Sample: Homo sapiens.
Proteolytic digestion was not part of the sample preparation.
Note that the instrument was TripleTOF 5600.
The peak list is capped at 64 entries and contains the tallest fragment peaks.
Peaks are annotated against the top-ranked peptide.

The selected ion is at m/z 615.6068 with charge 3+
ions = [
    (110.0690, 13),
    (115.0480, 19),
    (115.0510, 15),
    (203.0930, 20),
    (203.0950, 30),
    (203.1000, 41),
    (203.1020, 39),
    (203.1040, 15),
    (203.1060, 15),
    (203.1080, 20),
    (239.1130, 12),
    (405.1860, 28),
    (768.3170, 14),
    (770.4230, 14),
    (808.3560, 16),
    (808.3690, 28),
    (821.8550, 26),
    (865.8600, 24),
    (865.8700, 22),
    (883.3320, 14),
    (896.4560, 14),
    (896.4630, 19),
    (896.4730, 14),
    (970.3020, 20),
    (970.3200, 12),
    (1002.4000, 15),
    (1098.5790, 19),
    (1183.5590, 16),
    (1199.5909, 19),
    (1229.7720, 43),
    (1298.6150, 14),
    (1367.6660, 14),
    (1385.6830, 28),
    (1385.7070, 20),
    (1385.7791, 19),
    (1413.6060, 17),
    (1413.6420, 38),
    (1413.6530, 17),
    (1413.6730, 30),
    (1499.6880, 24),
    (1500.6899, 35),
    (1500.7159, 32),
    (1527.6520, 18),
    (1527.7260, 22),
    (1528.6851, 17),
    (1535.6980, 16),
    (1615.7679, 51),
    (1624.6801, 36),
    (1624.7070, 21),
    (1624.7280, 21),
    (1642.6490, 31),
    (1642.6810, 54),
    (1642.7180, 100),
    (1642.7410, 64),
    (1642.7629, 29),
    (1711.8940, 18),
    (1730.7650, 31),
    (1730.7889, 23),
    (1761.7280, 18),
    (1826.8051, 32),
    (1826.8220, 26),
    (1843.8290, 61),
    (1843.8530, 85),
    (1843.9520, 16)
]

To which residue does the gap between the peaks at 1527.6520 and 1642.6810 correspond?
Observed 115.0290, residue mass 115.0269, matched to aspartate (D).

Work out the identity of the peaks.
1642.6810 b15, 1615.7679 y14, 203.1020 y2, 1624.6801 b15-H2O, 1500.6899 y13, 1500.7159 a14 isotope, 1730.7650 y15, 808.3690 y14++, 1385.6830 y12, 821.8550 b15++, 1499.6880 a14, 865.8700 y15++, 1098.5790 y10, 1199.5909 y11, 1527.6520 b14, 115.0510 b2, 1367.6660 y12-H2O, 110.0690 Imm-H

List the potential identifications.
1. GGDDDWTHLSSKEVDPS [near certain]

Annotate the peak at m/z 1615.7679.
The peak at m/z 1615.7679 is y14: the last 14 residues (DDWTHLSSKEVDPS), charge 1+.

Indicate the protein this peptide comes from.
Sequestosome-1 (SQSTM1, Q13501), residues 333 to 349.

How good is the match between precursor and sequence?
Referenced to the computed m/z of 615.6026, the error is +6.8 ppm.